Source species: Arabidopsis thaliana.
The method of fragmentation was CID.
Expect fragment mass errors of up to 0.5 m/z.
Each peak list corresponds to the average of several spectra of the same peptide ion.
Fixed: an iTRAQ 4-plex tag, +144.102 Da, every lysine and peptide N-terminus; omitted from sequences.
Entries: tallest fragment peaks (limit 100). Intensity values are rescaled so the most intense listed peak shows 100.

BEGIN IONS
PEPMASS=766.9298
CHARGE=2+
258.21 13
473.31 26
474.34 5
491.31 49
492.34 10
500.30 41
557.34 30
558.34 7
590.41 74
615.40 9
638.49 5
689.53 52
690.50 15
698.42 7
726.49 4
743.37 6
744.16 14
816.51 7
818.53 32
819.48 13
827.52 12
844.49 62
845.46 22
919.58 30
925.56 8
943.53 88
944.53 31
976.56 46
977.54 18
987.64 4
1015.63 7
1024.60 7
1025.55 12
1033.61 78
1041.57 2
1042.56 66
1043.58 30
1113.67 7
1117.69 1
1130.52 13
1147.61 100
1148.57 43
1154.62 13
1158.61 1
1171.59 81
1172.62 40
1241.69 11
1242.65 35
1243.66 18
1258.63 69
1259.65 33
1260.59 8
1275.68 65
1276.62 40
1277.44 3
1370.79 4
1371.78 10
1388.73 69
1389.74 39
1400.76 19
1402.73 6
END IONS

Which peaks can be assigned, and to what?
  491.31 y3 +EAK
  590.41 y4 +V
  689.53 y5 +V
  818.53 y6 +E
  919.58 y7 +T
  976.56 y8 +G
  1033.61 y9 +G
  1147.61 y10 +N
  1275.68 y11 +Q
  638.49 y11^2
  258.21 b1 +I
  500.30 b3 +QN
  557.34 b4 +G
  844.49 b7 +GTE
  943.53 b8 +V
  1042.56 b9 +V
  1171.59 b10 +E
  1242.65 b11 +A
  473.31 y3-H2O
  1015.63 y9-H2O
  1130.52 y10-NH3
  698.42 b6-NH3
  827.52 b7-NH3
  925.56 b8-H2O
  1024.60 b9-H2O
  1025.55 b9-NH3
  1154.62 b10-NH3
  816.51 a7
  492.34 y3 iso1
  558.34 b4 iso1
  690.50 y5 iso1
  819.48 y6 iso1
  845.46 b7 iso1
  944.53 b8 iso1
  977.54 y8 iso1
  1043.58 b9 iso1
  1148.57 y10 iso1
  1172.62 b10 iso1
  1243.66 b11 iso1
  1276.62 y11 iso1

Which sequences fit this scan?
IQNGGTEVVEAK, 99%

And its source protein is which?
Malate dehydrogenase 1, peroxisomal (PMDH1, O82399), residues 248 to 259; the same sequence is also encoded elsewhere (other genes: 1).

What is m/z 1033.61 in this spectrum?
Ion: y9. m/z: 1033.61. Corresponds to the last 9 residues (GGTEVVEAK), charge 1+.

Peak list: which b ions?
b1, b3, b4, b7, b8, b9, b10 and b11.